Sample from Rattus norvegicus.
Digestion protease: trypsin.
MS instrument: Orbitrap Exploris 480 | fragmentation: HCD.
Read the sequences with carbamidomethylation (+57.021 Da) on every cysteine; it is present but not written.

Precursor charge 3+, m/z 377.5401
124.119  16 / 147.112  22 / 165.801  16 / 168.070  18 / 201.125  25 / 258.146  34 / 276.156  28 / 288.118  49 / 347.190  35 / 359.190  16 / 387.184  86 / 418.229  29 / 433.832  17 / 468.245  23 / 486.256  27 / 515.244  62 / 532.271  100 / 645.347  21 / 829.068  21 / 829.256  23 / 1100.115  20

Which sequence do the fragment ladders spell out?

Since the precursor at m/z 377.5401 has charge 3+, its neutral mass is 1129.598 Da.

The y ladder begins at 19.018 (water plus a proton) and is read from the C-terminus:
y1 147.112: +128.094 = K
y2 276.156: +129.044 = E
y3 347.190: +71.034 = A
y4 418.229: +71.039 = A
y5 532.271: +114.042 = N
y6 645.347: +113.076 = L/I
From the end of the y ladder to the whole peptide (MH+): 485.26 = an unread stretch

The b ladder begins at 1.007 (a proton) and is read from the N-terminus:
b2 201.125: +200.118 = a gap consistent with L/I + S, or T + V
b4 387.184: +186.059 = a gap consistent with A + D, or E + G
b5 486.256: +99.072 = V

What the steps support is [200.118 Da][186.059 Da]VLNAAEK; they leave the rest open. L = Leu or Ile.

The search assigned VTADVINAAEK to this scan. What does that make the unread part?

VT accounts for the 200.118 gap (calc. 200.116).
AD accounts for the 186.059 gap (calc. 186.064).
The peptide's calculated mass is 1129.598 Da.

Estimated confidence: high, 99%
Peak annotations:
y5	532.271
b4	387.184
y5-NH3	515.244
int. TAD	288.118
y3	347.190
y2-H2O	258.146
y4	418.229
y2	276.156
b5	486.256
b2	201.125
b5-H2O	468.245
y1	147.112
y6	645.347
a4	359.190